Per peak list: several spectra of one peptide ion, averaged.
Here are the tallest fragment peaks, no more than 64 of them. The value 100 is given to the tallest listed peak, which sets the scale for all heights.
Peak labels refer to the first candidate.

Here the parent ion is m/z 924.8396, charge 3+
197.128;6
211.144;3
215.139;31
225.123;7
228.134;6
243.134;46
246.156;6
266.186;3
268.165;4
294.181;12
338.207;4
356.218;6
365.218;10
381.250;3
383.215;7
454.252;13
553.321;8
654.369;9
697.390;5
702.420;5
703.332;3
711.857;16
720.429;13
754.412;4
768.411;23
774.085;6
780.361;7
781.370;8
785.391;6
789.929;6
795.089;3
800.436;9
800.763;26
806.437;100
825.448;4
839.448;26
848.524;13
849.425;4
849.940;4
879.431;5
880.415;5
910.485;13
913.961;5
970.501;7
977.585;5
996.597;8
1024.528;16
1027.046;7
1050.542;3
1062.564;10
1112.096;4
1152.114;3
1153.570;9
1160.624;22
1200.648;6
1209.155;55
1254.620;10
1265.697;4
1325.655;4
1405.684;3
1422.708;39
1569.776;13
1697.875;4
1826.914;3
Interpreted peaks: [(246.156, "y2"), (383.215, "y3"), (454.252, "y4"), (553.321, "y5"), (654.369, "y6"), (768.411, "y7"), (839.448, "y8"), (910.485, "y9"), (1024.528, "y10"), (1153.570, "y11"), (1254.620, "y12"), (1325.655, "y13"), (1422.708, "y14"), (711.857, "y14²⁺"), (1569.776, "y15"), (785.391, "y15²⁺"), (1697.875, "y16"), (1826.914, "y17"), (913.961, "y17²⁺"), (970.501, "y18²⁺"), (1027.046, "y19²⁺"), (1062.564, "y20²⁺"), (1112.096, "y21²⁺"), (1160.624, "y22²⁺"), (1209.155, "y23²⁺"), (806.437, "y23³⁺"), (1265.697, "y24²⁺"), (243.134, "b2"), (356.218, "b3"), (720.429, "b7"), (1405.684, "y14-NH3"), (1152.114, "y22-NH3²⁺"), (225.123, "b2-H2O"), (338.207, "b3-H2O"), (702.420, "b7-H2O"), (215.139, "a2"), (197.128, "PV internal"), (211.144, "LP internal"), (268.165, "PVA internal"), (294.181, "PPV internal"), (365.218, "PPVA internal"), (381.250, "PVAL internal")]
First choice: ELLPPVALLEKFPATENAANTVAHAR (prob. 0.99)
Calculated mass: 2771.4970 Da; Matched intensity: 81%; Cleavages seen: 23 of 25; Source protein: Phospho-2-dehydro-3-deoxyheptonate aldolase, Phe-sensitive (aroG, P0AB91); Position in protein: 15-40; Protein's organism: Escherichia coli

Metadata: Species of origin: Escherichia coli. Acquired with HCD fragmentation.